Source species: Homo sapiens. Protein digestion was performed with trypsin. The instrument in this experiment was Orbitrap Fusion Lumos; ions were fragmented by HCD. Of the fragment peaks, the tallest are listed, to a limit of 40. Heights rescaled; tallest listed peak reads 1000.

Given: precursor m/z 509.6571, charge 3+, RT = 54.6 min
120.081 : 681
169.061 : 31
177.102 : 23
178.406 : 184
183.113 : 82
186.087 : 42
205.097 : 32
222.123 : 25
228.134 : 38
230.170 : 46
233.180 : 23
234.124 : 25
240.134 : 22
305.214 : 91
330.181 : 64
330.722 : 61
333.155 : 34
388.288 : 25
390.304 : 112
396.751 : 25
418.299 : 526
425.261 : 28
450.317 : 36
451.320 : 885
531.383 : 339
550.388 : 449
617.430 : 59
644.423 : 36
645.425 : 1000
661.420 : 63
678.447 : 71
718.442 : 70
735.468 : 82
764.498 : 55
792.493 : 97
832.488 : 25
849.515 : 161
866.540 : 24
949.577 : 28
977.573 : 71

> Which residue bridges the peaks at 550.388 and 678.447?
Here the gap is 128.059, a match for glutamine (Q) with its residue mass of 128.059.

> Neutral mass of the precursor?
The calculation (m/z − 1.00728) × 3 returns 1525.949 Da.

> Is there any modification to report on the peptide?
Yes, it carries a TMTpro tag on the N-terminus and a TMTpro tag on K8.

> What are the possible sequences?
[+304.2071]-ILNFGQVK[+304.2071]
Match confidence: 0.99

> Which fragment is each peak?
120.081 is imm. F | 177.102 is internal-FG-28 | 186.087 is internal-GQ | 205.097 is internal-FG | 228.134 is internal-LN | 305.214 is intact tag | 333.155 is internal-FGQ | 390.304 is a1 | 418.299 is b1 | 451.320 is y1 | 531.383 is b2 | 550.388 is y2 | 617.430 is a3 | 645.425 is b3 | 661.420 is y3-17 | 678.447 is y3 | 718.442 is y4-17 | 735.468 is y4 | 764.498 is a4 | 792.493 is b4 | 832.488 is b5-17 | 849.515 is b5 | 949.577 is a6 | 977.573 is b6

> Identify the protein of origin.
Phosphatidylserine decarboxylase proenzyme, mitochondrial (PISD, Q9UG56), residues 194 to 201.

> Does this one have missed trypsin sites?
None present.